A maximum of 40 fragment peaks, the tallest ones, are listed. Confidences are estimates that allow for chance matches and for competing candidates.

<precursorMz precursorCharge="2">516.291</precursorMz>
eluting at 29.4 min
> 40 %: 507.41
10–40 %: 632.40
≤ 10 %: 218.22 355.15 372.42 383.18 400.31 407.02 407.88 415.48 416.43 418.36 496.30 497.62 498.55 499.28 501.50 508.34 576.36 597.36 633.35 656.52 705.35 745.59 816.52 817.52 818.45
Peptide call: QSAILTAEAK, probability 0.99
Formula: C44H78N12O16
Monoisotopic mass: 1030.5659 Da
Bonds covered: 5 of 9
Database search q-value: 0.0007
Precursor neutral mass: 1030.567 Da
Stretches of unproven order: Q1-S2, L5-T6, A7-E8, A9-K10
Annotated peaks: y2 (218.22); b4-NH3 (383.18); y4 (418.36); b5-NH3 (496.30); parent-H2O^2 (507.41); y6 (632.40); y6 isotope (633.35); y7 (745.59); y8 (816.52); y8 isotope (817.52)

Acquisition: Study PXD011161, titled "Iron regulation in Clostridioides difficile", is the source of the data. Organism(s): Clostridioides difficile 050-P50-2011. Conditions of this sample: material: cells (cytoplasmic proteome); genotype: wild type; treatment: high iron; dose: 15 µM iron; time: exponential growth phase; medium: Clostridium difficile minimal medium (CDMM). The digest was prepared with trypsin. Spectra were acquired by CID fragmentation; the instrument was LTQ Orbitrap Elite. Low-resolution MS/MS; allow 0.5 m/z on fragment masses.